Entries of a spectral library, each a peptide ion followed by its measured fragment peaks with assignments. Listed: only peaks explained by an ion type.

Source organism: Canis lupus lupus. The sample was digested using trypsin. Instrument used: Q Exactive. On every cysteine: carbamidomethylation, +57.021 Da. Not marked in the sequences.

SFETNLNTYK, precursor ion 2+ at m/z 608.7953
84.044|3 [imm. E-H2O]
84.081|3 [imm. K-NH3]
86.096|9 [imm. L/I]
87.055|5 [imm. N]
102.055|5 [imm. E]
120.080|17 [imm. F]
129.102|3 [y1-H2O]
130.086|3 [y1-NH3]
136.075|4 [imm. Y]
147.112|7 [y1]
200.138|1 [internal-NL-CO]
207.111|100 [a2]
213.085|2 [internal-ET-H2O]
216.097|3 [internal-TN]
228.133|2 [internal-NL]
231.096|2 [internal-ET]
235.106|23 [b2]
249.122|3 [internal-FE-CO]
277.115|3 [internal-FE]
310.174|5 [y2]
327.128|3 [internal-ETN-H2O]
329.180|2 [internal-TNL]
345.138|2 [internal-ETN]
364.146|3 [b3]
411.222|7 [y3]
443.225|2 [internal-TNLN]
507.253|2 [y4-H2O]
508.238|3 [y4-NH3]
525.263|11 [y4]
638.350|7 [y5]
735.367|1 [y6-NH3]
752.389|9 [y6]
835.422|2 [y7-H2O]
836.413|2 [y7-NH3]
853.436|23 [y7]
964.467|9 [y8-H2O]
982.477|29 [y8]
Est. probability: 99%